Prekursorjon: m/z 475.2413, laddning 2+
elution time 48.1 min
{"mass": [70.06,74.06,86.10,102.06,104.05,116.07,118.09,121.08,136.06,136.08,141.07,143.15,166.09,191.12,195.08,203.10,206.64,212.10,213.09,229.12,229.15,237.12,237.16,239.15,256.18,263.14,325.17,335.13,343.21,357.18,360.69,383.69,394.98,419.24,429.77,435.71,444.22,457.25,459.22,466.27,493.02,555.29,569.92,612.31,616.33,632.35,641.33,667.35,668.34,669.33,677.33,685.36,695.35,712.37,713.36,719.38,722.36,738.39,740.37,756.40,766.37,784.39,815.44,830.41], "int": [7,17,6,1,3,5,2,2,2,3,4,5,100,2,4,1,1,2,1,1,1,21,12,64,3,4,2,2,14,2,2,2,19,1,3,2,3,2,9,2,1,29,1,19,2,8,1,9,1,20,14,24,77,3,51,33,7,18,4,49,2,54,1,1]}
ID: RVSPDGTAF, near certain, 99%
Modifications: none | Error: +1.6 ppm | Matched intensity: 61% | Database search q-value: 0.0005 | From protein: Guanine nucleotide-binding protein subunit beta-5 (GNB5, O14775) | Location: 374-382 | Precursor neutral mass: 948.468 Da
Peak annotations: 166.09 [y1 +F], 237.12 [y2 +A], 256.18 [b2 +RV], 343.21 [b3 +S], 555.29 [b5 +PD], 612.31 [b6 +G], 713.36 [b7 +T], 357.18 [b7^2+], 784.39 [b8 +A], 695.35 [b7-18], 383.69 [b8-18^2+], 685.36 [a7], 756.40 [a8], 213.09 [int. PD], 70.06 [P immonium], 74.06 [T immonium]

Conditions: Sample: Homo sapiens. The sample: extract: MHC class I immunoprecipitated peptides. A protease was not used on the sample before the peptides were measured. The peptides were measured on orbitrap.